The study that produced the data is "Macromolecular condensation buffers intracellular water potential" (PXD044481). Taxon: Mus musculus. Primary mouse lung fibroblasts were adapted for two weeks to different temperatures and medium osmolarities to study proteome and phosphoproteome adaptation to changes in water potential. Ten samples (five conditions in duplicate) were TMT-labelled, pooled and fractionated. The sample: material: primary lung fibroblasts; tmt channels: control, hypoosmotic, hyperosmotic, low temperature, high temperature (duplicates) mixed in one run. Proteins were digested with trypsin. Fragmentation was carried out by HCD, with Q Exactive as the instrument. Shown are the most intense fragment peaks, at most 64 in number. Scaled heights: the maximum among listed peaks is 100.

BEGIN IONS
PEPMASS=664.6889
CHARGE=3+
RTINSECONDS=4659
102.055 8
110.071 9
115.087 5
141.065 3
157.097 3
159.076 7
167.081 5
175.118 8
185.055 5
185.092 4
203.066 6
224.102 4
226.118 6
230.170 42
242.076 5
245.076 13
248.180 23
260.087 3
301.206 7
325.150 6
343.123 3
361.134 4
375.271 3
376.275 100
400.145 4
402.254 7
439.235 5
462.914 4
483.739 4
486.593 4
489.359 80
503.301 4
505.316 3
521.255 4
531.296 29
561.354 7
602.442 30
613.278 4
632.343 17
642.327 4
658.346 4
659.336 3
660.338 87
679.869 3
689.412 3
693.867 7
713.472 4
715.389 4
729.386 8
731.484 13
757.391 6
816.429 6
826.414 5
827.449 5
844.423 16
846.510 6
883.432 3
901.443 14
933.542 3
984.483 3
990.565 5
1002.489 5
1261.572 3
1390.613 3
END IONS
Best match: [TMT6plex]-ATEEPSGTGSDELIK[TMT6plex]
Est. probability: 99%
Chemical formula: C79[13C]8H144N18[15N]2O32
Calculated monoisotopic mass: 1991.0465 Da
Error: -0.8 ppm
Cleavages seen: 14 of 14
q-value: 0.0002
From protein: Caveolae-associated protein 1 (Cavin1, O54724)
Residues: 33-47
Species: Mus musculus
Measured neutral mass: 1991.045 Da
Labelled peaks: 376.275 y(1), 660.338 b(4), 489.359 y(2), 230.170 cleaved tag, 602.442 y(3), 531.296 b(3), 632.343 a(4), 844.423 b(6), 901.443 b(7), 731.484 y(4), 245.076 int DE, 102.055 immonium E, 402.254 b(2), 301.206 b(1), 159.076 int GT, 757.391 b(5), 846.510 y(5), 203.066 int SD, 816.429 a(6), 242.076 int GSD-H2O, 826.414 b(6)-H2O, 1002.489 b(8), 990.565 y(7), 167.081 int PS-H2O, 185.055 int SD-H2O, 185.092 int PS, 658.346 y(11)-NH3²⁺, 713.472 y(4)-H2O, 642.327 b(4)-H2O, 503.301 a(3), 361.134 int TGSD, 1390.613 b(12), 883.432 b(7)-H2O, 933.542 y(6), 1261.572 b(11), 260.087 int GSD, 157.097 int PS-CO, 141.065 int GT-H2O, 984.483 b(8)-H2O